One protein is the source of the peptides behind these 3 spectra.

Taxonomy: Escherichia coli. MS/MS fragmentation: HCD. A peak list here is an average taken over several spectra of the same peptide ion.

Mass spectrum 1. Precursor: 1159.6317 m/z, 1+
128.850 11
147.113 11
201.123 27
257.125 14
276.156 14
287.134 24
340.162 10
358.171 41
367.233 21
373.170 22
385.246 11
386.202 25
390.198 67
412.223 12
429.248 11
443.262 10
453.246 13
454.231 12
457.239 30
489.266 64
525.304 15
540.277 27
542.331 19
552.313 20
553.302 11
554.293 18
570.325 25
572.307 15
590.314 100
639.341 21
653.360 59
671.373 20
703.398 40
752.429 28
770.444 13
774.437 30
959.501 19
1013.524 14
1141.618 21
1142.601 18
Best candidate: VTGQALTVNEK
P(correct): 99%
Also possible: none
Peaks accounted for: 590.31 = y5; 390.20 = y3; 489.27 = y4; 653.36 = b7-H2O; 358.17 = internal-TGQA; 703.40 = y6; 774.44 = y7; 457.24 = b5; 752.43 = b8-H2O; 201.12 = b2; 386.20 = b4; 570.33 = b6; 287.13 = internal-TGQ; 1141.62 = prec-H2O; 552.31 = b6-H2O; 671.37 = b7; 542.33 = a6; 1142.60 = prec-NH3; 572.31 = y5-H2O; 1013.52 = b10; 257.13 = internal-GQA; 276.16 = y2; 770.44 = b8; 553.30 = b6-NH3; 385.25 = internal-ALTV; 429.25 = a5; 147.11 = y1

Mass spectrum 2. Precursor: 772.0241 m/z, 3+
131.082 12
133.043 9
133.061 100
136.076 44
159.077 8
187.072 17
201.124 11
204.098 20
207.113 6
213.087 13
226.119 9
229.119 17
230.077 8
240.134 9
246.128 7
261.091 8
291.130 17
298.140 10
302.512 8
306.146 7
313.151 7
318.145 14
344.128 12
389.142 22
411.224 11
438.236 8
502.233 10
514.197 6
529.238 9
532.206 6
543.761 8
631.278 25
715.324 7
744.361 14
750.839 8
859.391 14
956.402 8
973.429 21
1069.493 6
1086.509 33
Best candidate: VEC(+57.02)LELDNLMETAYATAVSAN
P(correct): 99%
Also possible: none
Peaks accounted for: 133.06 = y1; 136.08 = immonium Y; 1086.51 = b9; 631.28 = b5; 973.43 = b8; 204.10 = y2; 291.13 = y3; 229.12 = b2; 187.07 = y2-NH3; 859.39 = b7; 744.36 = b6; 131.08 = internal-SA-CO; 201.12 = a2; 502.23 = b4; 133.04 = immonium C(cam); 261.09 = internal-ME; 159.08 = internal-SA; 956.40 = b8-NH3; 230.08 = internal-DN; 306.15 = internal-AYA; 532.21 = internal-EC(+57.02)LE; 1069.49 = b9-NH3

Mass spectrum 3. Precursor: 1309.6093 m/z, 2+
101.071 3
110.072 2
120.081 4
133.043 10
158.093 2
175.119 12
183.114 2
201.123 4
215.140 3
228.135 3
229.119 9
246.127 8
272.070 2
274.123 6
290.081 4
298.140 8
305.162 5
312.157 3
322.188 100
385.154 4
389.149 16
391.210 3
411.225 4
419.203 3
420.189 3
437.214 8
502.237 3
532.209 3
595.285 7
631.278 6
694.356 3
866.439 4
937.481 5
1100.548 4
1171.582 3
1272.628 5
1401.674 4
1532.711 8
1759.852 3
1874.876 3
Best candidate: VEC(+57.02)LELDNLMETAYATAVSAN(+0.98)FR
P(correct): 99%
Also possible: none
Peaks accounted for: 322.19 = y2; 389.15 = b3; 175.12 = y1; 133.04 = immonium C(cam); 229.12 = b2; 246.13 = internal-C(+57.02)L-CO; 1532.71 = y14; 437.21 = y3; 595.29 = y5; 631.28 = b5; 274.12 = internal-C(+57.02)L; 1272.63 = y12; 937.48 = y9; 305.16 = y2-NH3; 1401.67 = y13; 120.08 = immonium F; 1100.55 = y10; 290.08 = internal-EC(+57.02); 866.44 = y8; 201.12 = a2; 1171.58 = y11; 1759.85 = y16; 228.14 = internal-NL; 532.21 = internal-EC(+57.02)LE; 502.24 = b4; 419.20 = y3-H2O; 420.19 = y3-NH3; 1874.88 = y17; 694.36 = y6; 158.09 = y1-NH3; 272.07 = internal-EC(+57.02)-H2O

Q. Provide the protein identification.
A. Succinate dehydrogenase flavoprotein subunit (sdhA, P0AC41).

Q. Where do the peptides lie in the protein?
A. VTGQALTVNEK (364-374), VECLELDNLMETAYATAVSAN (511-531), VECLELDNLMETAYATAVSANFR (511-533).

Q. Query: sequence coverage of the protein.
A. Covered residues: 34/588 (6%).